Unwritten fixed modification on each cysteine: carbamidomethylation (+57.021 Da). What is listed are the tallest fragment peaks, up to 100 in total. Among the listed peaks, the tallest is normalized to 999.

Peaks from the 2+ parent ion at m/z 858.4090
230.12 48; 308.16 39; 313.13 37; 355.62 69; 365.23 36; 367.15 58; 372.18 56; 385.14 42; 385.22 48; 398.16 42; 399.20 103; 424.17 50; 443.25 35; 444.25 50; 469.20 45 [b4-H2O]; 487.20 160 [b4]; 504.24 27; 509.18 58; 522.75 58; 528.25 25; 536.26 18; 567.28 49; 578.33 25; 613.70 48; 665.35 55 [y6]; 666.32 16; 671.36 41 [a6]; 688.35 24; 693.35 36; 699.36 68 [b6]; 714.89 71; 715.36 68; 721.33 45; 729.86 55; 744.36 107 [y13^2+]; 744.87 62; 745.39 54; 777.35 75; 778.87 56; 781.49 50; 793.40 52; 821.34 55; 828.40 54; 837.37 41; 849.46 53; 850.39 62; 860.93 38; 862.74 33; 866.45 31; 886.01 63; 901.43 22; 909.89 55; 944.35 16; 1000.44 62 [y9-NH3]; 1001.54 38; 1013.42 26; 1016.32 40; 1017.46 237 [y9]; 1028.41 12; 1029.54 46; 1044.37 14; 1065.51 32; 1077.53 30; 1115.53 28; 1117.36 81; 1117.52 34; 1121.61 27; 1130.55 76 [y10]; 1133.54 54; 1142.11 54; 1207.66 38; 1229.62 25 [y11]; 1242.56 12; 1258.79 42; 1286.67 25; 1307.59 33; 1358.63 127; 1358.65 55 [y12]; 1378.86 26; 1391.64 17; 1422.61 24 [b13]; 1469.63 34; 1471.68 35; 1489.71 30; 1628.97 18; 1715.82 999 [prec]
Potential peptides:
* DLEEVLNSELSGNFK + a sodium ion in place of a proton (+21.982 Da) (site open) (confidence 90%)
Protein: Annexin A13 (Anxa13, Q99JG3)
Residues: 64-78
Organism: Mus musculus
Observed mass: 1714.803 Da

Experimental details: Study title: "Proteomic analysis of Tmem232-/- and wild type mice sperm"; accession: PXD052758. Species of origin: Mus musculus. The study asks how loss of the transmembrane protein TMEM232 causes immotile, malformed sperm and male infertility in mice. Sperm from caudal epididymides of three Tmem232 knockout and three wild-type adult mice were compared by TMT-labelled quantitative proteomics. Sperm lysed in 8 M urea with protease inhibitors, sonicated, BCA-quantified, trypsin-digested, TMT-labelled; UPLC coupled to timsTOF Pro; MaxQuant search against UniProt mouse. Recorded for this sample: material: sperm from caudal epididymis; time: 8 weeks old; multiplexed genotypes: Tmem232 knockout and wild type. Proteolysis was carried out with trypsin. The instrument in this experiment was timsTOF Pro. Note that fragments of known charge are reported as if singly charged.